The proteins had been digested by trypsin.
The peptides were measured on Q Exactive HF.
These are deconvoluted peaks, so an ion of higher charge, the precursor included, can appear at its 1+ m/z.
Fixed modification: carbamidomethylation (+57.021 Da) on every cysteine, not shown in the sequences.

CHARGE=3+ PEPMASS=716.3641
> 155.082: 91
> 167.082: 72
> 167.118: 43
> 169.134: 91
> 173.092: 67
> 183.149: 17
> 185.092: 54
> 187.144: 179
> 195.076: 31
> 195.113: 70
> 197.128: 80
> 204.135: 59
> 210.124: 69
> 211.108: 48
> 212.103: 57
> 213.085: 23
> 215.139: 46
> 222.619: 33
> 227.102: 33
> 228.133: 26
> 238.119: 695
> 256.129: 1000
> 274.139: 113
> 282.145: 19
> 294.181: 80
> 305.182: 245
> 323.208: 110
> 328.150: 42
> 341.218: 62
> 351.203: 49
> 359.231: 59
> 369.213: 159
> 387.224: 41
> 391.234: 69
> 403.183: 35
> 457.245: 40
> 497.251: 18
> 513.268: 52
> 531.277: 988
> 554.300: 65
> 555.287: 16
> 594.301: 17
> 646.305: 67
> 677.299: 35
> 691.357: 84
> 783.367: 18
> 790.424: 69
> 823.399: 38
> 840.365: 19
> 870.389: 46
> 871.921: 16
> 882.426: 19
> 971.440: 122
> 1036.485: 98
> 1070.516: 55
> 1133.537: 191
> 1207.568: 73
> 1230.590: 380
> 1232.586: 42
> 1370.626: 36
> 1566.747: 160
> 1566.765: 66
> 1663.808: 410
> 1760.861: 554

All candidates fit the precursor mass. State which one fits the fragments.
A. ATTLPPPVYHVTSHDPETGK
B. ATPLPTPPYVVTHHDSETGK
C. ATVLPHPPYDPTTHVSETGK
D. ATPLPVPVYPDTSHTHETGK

ATTLPPPVYHVTSHDPETGK, choice A. Match counts for b and y ions: 16 for A, 4 for B, 3 for C and 3 for D.

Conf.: secure
Fragment matches: b3-H2O = 256.13; y5 = 531.28; y16 = 1760.86; y15 = 1663.81; y3 = 305.18; int TL-CO = 187.14; y14 = 1566.75; b4-H2O = 369.21; y9 = 971.44; b3 = 274.14; int PV-CO = 169.13; b2-H2O = 155.08; int PPPVYH = 691.36; int PV = 197.13; int PPV = 294.18; y11 = 1207.57; int PP = 195.11; int PPPV = 391.23; b2 = 173.09; y6 = 646.31; int PPPVY = 554.30; y2 = 204.14; a4 = 359.23; y10 = 1070.52; int DP-CO = 185.09; y5-H2O = 513.27; int TL = 215.14; y8 = 870.39; int PP-CO = 167.12; int PET = 328.15; b4 = 387.22; int PPVY = 457.25; y15-H2O++ = 823.40; y12 = 1370.63; y12-NH3++ = 677.30; int PE = 227.10; int DP = 213.09; int PVYH = 497.25; y7 = 783.37; int PPVYH = 594.30; y16-H2O++ = 871.92